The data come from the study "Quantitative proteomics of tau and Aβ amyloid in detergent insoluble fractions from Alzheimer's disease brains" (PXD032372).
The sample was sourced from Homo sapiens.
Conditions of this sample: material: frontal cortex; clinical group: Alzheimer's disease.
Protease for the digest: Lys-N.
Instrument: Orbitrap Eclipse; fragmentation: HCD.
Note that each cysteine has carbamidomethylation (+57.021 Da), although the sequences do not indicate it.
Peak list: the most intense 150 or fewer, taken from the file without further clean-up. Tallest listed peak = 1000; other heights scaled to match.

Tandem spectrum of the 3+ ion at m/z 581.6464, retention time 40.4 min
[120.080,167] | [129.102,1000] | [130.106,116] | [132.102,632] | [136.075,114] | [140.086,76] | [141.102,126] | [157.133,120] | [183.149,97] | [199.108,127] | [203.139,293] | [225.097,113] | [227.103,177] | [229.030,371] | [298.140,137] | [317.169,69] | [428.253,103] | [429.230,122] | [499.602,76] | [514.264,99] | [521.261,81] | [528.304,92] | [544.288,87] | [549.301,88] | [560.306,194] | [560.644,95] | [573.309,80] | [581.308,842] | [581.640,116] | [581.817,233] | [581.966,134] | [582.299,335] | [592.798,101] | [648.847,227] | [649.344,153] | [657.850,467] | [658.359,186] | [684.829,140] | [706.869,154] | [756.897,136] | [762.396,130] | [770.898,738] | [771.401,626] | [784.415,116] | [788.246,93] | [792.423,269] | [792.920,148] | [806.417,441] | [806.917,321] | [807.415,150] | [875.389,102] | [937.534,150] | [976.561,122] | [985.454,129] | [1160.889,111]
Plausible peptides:
- KVEAKGDTDRLTPEAL 0.90
Elemental formula: C74H127N21O27
Share of listed intensity explained: 38%
Bonds covered: 4 of 15
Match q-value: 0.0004
Order taken from the database: K1-A4, K5-T12, P13-E14
Identified fragments: 132.102 y1 | 203.139 y2 | 298.140 internal PEA | 428.253 b4 | 429.230 y4 | 648.847 b12-H2O^2 | 649.344 b12-H2O^2 isotope | 657.850 b12^2 | 770.898 b14^2 | 771.401 b14^2 isotope | 806.417 b15^2 | 806.917 b15^2 isotope | 807.415 b15^2 2nd isotope